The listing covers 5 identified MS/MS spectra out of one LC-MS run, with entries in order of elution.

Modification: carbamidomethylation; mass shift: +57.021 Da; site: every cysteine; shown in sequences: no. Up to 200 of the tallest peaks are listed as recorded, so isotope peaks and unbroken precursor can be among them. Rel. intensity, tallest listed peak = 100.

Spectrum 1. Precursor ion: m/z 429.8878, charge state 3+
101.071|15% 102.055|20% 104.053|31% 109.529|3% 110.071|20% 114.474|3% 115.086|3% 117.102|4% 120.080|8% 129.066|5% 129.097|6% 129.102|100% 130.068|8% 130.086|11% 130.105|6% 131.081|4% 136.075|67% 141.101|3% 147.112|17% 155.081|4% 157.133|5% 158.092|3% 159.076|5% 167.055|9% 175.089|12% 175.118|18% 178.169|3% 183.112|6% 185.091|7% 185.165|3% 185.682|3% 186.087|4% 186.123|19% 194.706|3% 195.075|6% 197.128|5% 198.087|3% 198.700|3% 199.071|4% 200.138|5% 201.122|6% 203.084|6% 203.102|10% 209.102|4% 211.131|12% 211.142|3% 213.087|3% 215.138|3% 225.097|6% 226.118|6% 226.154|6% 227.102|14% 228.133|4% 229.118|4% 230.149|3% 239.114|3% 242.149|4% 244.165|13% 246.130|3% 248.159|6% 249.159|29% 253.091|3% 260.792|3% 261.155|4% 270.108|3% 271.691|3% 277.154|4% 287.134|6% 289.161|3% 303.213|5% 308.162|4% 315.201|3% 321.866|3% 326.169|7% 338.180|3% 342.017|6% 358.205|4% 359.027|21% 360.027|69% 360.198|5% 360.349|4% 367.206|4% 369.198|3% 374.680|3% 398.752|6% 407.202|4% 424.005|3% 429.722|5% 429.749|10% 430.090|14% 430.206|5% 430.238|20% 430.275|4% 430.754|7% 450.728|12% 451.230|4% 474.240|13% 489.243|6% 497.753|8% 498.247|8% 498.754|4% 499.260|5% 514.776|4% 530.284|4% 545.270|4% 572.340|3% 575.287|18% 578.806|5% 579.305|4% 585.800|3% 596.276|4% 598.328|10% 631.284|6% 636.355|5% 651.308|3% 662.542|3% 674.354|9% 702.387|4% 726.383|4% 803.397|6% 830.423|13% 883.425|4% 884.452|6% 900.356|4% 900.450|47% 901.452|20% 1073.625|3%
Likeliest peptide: MAGKPEVTNANR (99%)
Annotated peaks: y1 = 175.118; y2 = 289.161; y3 = 360.198; y4 = 474.240; y5 = 575.287; y6 = 674.354; y7 = 803.397; y8 = 900.450; y8^2 = 450.728; y9^2 = 514.776; y11^2 = 578.806; b2 = 203.084; y1-NH3 = 158.092; y8-NH3 = 883.425; a2 = 175.089; int. TNA = 287.134; int. PEV-H2O = 308.162; int. PEV = 326.169; imm E = 102.055; imm M = 104.053; y8^2+i = 451.230; y11^2+i = 579.305; y8+i = 901.452

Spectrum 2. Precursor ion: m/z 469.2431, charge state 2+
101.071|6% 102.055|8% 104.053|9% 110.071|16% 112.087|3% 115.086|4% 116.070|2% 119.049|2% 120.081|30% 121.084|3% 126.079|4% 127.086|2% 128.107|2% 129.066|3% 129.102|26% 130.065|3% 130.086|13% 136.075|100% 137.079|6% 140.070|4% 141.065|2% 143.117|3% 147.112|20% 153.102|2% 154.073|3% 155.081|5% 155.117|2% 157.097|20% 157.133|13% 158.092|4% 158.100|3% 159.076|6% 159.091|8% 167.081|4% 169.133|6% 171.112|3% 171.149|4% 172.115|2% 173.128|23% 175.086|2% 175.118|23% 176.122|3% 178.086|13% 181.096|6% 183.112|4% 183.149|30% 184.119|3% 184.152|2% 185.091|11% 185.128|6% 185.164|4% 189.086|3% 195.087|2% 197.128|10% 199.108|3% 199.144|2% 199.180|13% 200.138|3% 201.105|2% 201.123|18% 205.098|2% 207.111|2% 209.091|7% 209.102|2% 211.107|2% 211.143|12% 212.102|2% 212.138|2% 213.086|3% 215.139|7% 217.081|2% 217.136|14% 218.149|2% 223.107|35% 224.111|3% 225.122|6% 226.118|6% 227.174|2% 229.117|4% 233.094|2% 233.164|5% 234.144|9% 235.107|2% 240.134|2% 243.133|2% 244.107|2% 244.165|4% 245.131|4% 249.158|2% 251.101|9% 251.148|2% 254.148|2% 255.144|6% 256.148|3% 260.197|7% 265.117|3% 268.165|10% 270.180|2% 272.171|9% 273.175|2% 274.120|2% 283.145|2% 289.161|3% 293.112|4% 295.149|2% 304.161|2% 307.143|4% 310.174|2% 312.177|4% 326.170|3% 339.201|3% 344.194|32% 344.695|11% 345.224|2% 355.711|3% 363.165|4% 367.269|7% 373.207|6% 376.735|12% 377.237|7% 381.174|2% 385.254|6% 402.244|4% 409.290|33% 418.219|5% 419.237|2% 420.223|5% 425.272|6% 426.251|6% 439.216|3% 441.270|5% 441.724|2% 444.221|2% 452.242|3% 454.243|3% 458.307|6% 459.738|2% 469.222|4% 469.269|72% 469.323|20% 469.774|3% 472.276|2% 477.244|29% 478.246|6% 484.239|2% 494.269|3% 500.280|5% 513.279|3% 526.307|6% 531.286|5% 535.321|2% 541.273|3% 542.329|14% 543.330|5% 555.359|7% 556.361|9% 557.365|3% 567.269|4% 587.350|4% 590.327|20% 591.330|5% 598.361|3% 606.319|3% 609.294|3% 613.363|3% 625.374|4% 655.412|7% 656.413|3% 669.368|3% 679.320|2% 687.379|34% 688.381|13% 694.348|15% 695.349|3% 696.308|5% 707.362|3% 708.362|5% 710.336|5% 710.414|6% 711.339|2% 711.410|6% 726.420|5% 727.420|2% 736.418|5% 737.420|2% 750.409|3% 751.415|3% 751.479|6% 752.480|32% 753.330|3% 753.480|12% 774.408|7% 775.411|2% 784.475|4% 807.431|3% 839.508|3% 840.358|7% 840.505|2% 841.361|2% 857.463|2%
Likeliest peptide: YSPLGWSK (99%)
Annotated peaks: y1 = 147.112; y2 = 234.144; y3 = 420.223; y4 = 477.244; y5 = 590.327; y6 = 687.379; y6^2 = 344.194; y7 = 774.408; b2 = 251.101; y1-H2O = 129.102; y1-NH3 = 130.086; y6-H2O = 669.368; b2-H2O = 233.094; a2 = 223.107; int. PLG = 268.165; int. LGWS = 444.221; int. PLGW = 454.243; int. PLGWS = 541.273; imm Y = 136.075; imm W = 159.091; imm Y+i = 137.079; a2+i = 224.111; y6^2+i = 344.695; y4+i = 478.246; y5+i = 591.330; y6+i = 688.381; y7+i = 775.411
Looks chimeric with: MLYELGGR (2+, m/z 469.74): y1 = 175.118; b2 = 245.131; y3 = 289.161; y4 = 402.244; y5 = 531.286; y6 = 694.348; y7 = 807.431

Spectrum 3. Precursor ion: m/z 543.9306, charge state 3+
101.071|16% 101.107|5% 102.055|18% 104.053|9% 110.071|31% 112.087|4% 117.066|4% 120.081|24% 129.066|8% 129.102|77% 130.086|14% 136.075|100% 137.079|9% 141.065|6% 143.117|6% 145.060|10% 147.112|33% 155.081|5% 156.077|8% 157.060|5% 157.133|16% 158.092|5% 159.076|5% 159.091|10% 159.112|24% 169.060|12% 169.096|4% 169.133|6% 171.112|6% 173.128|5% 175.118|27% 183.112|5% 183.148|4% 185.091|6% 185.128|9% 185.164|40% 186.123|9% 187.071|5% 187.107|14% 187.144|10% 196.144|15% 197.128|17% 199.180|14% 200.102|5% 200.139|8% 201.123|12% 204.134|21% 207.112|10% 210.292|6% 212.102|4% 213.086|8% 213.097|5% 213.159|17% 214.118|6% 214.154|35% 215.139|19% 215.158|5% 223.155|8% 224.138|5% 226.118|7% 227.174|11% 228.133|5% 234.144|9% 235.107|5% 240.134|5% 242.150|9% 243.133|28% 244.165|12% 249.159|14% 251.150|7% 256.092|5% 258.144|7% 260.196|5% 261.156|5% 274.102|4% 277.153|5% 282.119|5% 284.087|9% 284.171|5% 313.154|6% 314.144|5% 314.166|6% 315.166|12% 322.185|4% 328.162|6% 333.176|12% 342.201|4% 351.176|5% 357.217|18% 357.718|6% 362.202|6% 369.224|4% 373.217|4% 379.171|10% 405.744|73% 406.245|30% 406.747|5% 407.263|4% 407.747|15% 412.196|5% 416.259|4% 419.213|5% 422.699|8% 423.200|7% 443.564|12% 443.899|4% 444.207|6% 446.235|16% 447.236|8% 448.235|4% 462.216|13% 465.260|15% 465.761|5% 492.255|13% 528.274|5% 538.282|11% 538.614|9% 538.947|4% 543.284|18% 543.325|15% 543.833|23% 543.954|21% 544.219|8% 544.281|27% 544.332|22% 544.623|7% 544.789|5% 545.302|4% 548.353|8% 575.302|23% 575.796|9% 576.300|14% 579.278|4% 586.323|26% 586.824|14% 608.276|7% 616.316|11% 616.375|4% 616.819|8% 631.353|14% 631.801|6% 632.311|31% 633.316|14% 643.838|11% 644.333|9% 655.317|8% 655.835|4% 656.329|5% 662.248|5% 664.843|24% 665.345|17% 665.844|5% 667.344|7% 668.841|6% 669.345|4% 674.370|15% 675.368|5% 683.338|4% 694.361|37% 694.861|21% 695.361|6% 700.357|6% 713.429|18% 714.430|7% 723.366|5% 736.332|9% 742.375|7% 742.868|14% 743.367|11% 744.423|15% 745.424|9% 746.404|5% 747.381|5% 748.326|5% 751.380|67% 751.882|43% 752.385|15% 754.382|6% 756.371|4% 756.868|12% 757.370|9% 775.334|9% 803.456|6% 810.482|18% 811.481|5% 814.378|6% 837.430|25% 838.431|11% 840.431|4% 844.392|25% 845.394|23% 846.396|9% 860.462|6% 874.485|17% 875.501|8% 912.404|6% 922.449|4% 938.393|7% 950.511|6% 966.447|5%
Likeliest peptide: EGDPGSHLYVLEEGK (99%)
Annotated peaks: y1 = 147.112; y2 = 204.134; y3 = 333.176; y4 = 462.216; y5 = 575.302; y6 = 674.370; y7 = 837.430; y8 = 950.511; y11^2 = 616.316; y12^2 = 664.843; y12^3 = 443.564; b2 = 187.071; y1-H2O = 129.102; y1-NH3 = 130.086; y2-H2O = 186.123; y2-NH3 = 187.107; y3-H2O = 315.166; y4-H2O = 444.207; y12-H2O^2 = 655.835; y12-NH3^2 = 656.329; b2-H2O = 169.060; b3-H2O = 284.087; b7-H2O = 662.248; b8-H2O = 775.334; b9-H2O = 938.393; a1 = 102.055; a2 = 159.076; a3 = 274.102; int. GSH = 282.119; int. VLE = 342.201; int. PGSH = 379.171; int. PGSHL = 492.255; int. PGSHLY = 655.317; imm K = 101.107; imm H = 110.071; imm Y = 136.075; imm Y+i = 137.079; y12^3+i = 443.899; y5+i = 576.300; y11^2+i = 616.819; y12^2+i = 665.345; y12^2+2i = 665.844; y6+i = 675.368; y7+i = 838.431

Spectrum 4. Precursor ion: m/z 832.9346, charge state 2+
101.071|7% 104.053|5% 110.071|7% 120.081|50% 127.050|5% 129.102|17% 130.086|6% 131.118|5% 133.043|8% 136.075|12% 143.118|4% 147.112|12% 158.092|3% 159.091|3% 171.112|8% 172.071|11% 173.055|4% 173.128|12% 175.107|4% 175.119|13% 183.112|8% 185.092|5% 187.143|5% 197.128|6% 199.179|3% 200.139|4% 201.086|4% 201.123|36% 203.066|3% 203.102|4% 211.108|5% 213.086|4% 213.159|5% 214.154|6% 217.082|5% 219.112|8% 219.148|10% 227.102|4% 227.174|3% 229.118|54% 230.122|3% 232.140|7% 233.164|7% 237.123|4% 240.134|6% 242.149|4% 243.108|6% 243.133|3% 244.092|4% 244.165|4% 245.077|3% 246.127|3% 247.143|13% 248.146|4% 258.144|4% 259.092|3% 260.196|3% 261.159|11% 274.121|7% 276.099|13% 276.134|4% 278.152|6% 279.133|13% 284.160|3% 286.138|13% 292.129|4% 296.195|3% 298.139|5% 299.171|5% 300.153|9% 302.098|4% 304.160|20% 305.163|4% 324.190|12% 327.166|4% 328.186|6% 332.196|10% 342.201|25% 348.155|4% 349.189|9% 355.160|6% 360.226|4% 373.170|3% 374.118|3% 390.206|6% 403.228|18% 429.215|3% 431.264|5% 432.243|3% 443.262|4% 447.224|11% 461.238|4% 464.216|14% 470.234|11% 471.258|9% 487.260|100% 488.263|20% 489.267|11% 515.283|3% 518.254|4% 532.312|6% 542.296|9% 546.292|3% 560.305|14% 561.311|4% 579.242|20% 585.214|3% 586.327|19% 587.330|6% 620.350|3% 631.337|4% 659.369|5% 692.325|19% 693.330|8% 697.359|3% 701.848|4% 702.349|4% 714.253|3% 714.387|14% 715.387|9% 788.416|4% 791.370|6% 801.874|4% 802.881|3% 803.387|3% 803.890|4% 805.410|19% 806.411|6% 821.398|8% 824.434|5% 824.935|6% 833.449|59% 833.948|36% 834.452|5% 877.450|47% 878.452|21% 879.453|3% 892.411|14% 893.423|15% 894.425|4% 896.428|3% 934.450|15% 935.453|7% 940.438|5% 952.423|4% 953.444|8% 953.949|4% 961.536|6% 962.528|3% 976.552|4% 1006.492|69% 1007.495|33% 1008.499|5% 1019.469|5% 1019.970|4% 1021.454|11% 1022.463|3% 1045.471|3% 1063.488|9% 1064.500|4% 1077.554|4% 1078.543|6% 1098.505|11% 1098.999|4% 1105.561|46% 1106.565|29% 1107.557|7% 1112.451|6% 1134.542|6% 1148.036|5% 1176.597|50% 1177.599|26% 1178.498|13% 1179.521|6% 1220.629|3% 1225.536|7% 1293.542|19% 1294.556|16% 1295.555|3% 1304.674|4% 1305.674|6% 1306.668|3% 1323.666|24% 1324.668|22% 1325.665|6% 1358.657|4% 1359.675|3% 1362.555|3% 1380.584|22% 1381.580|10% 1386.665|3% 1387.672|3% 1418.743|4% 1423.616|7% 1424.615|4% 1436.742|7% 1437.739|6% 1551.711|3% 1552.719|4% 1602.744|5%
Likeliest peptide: EVLFAVEYQVPGTGR (99%)
Annotated peaks: y1 = 175.119; y2 = 232.140; y4 = 390.206; y5 = 487.260; y6 = 586.327; y7 = 714.387; y8 = 877.450; y9 = 1006.492; y10 = 1105.561; y11 = 1176.597; y12 = 1323.666; y13 = 1436.742; b2 = 229.118; b3 = 342.201; b5 = 560.305; b6 = 659.369; b7 = 788.416; y1-NH3 = 158.092; y5-NH3 = 470.234; y7-NH3 = 697.359; y13-H2O = 1418.743; b2-H2O = 211.108; b3-H2O = 324.190; b4-H2O = 471.258; b5-H2O = 542.296; a2 = 201.123; a5 = 532.312; int. AV-CO = 143.118; int. AV = 171.112; int. VP = 197.128; int. VL = 213.159; int. FA = 219.112; int. LF-CO = 233.164; int. LF = 261.159; int. YQ = 292.129; int. AVE = 300.153; int. LFA = 332.196; int. VLF = 360.226; int. VLFA = 431.264; int. FAVE = 447.224; imm Q = 101.071; imm F = 120.081; imm Y = 136.075; b2+i = 230.122; y5+i = 488.263; y5+2i = 489.267; b5+i = 561.311; y6+i = 587.330; y7+i = 715.387; y8+i = 878.452; y8+2i = 879.453; y9+i = 1007.495; y9+2i = 1008.499; y10+i = 1106.565; y11+i = 1177.599; y12+i = 1324.668; y12+2i = 1325.665; y13+i = 1437.739

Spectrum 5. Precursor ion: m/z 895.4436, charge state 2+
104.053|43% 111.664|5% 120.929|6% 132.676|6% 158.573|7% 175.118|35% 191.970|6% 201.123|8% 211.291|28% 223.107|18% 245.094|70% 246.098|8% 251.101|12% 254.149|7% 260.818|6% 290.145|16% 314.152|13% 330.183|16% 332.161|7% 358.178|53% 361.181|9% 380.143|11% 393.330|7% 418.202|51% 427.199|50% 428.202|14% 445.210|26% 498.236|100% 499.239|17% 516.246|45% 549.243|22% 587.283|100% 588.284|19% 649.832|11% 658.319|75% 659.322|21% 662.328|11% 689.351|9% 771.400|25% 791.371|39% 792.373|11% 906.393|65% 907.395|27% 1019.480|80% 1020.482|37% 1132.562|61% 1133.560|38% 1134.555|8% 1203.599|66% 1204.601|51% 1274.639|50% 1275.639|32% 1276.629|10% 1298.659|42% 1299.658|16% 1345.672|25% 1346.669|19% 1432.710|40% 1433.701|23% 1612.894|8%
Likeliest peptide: (ac)-AMLSAAALLDELMGADR (99%)
Annotated peaks: y1 = 175.118; y2 = 290.145; y3 = 361.181; y4 = 418.202; y5 = 549.243; y6 = 662.328; y7 = 791.371; y8 = 906.393; y9 = 1019.480; y10 = 1132.562; y11 = 1203.599; y12 = 1274.639; y13 = 1345.672; y14 = 1432.710; b2 = 245.094; b3 = 358.178; b4 = 445.210; b5 = 516.246; b6 = 587.283; b7 = 658.319; b8 = 771.400; b4-H2O = 427.199; b5-H2O = 498.236; a3 = 330.183; int. LS = 201.123; int. MLS-H2O = 314.152; int. MLS = 332.161; imm M = 104.053; b2+i = 246.098; b4-H2O+i = 428.202; b5-H2O+i = 499.239; b6+i = 588.284; b7+i = 659.322; y7+i = 792.373; y8+i = 907.395; y9+i = 1020.482; y10+i = 1133.560; y10+2i = 1134.555; y11+i = 1204.601; y12+i = 1275.639; y13+i = 1346.669

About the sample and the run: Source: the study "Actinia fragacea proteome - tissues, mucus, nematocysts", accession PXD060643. Origin (species): Actinia fragacea. Experimental condition: material: nematocysts; extract: SDT buffer protein extract, trypsin digest. The sample was digested using trypsin. The mass spectrometer was Q Exactive HF.